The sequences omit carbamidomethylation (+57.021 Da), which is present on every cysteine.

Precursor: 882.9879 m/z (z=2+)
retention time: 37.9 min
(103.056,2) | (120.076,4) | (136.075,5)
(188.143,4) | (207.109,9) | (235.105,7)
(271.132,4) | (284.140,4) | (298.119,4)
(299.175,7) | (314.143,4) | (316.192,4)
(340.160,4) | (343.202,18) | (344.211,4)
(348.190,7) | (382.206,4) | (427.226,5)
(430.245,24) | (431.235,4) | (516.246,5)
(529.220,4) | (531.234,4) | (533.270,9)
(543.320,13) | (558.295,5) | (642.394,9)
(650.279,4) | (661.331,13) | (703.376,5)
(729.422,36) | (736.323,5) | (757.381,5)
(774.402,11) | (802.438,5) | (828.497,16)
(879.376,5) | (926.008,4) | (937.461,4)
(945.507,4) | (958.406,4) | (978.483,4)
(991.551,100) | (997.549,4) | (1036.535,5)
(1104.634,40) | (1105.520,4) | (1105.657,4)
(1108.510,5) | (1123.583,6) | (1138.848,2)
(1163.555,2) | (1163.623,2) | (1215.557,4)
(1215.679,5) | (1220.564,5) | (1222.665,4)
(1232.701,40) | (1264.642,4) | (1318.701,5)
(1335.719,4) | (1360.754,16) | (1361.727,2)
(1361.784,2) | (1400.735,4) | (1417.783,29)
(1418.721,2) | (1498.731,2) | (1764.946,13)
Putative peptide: AYLGQQIYVSVLSPAR
Match confidence: 0.50
Could also be: AYLGQQLYVSVLSPAR (confidence 0.50)
Neutral mass: 1763.961 Da
Marked peaks (first sequence): 136.075 immonium Y, 235.105 b2, 314.143 internal GQQ, 343.202 y3, 348.190 b3, 427.226 internal LGQQ, 430.245 y4, 516.246 b5-17, 533.270 b5, 543.320 y5, 642.394 y6, 661.331 b6, 729.422 y7, 757.381 b7-17, 774.402 b7, 828.497 y8, 937.461 b8, 991.551 y9, 1036.535 b9, 1104.634 y10, 1123.583 b10, 1215.679 y11-17, 1222.665 b11, 1232.701 y11, 1318.701 b12-17, 1335.719 b12, 1360.754 y12, 1400.735 y13-17, 1417.783 y13

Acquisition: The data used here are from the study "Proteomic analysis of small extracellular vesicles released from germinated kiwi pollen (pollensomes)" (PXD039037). Sample source (organism): Actinidia chinensis. The sample: material: extracellular vesicles from pollen; treatment: germinated pollen; medium: germination medium (10% sucrose, boric acid, calcium nitrate). Proteins were cut into peptides with trypsin. Which instrument? TripleTOF 6600.